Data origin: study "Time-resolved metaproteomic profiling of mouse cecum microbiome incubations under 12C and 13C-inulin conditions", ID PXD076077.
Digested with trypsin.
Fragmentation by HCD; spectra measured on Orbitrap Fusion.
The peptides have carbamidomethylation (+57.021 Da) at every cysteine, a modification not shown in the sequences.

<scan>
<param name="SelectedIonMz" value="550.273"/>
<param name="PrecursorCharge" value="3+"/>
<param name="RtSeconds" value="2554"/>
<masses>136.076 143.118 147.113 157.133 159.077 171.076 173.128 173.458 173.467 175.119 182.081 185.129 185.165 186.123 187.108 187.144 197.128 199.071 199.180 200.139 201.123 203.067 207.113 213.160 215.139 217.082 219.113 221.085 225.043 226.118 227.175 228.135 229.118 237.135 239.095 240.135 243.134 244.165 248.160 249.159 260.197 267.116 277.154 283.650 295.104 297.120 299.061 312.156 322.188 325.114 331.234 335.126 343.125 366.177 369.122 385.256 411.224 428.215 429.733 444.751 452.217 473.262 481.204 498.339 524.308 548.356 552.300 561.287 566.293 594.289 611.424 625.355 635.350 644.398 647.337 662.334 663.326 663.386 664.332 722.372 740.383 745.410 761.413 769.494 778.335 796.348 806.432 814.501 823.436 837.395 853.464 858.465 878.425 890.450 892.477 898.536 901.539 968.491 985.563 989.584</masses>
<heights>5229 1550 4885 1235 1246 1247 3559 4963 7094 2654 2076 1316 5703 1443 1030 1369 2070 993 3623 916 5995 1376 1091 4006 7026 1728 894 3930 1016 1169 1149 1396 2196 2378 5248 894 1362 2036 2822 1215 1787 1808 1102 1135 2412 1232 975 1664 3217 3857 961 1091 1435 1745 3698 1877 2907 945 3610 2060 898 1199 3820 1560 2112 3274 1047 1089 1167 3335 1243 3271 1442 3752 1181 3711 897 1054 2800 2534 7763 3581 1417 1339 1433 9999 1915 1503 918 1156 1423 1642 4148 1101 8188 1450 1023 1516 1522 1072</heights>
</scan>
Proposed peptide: VHEDISDIDTLYTK - 99%
Mods: none; Formula: C72H113N17O27; Share of listed intensity explained: 24%; Cleavages seen: 12 of 13
What each peak is:
136.08 → Imm-Y
147.11 → y1
237.14 → b2
248.16 → y2
366.18 → b3
411.22 → y3
481.20 → b4
524.31 → y4
566.29 → a5
594.29 → b5
625.36 → y5
722.37 → y6-H2O
740.38 → y6
778.34 → b7-H2O
796.35 → b7
853.46 → y7
968.49 → y8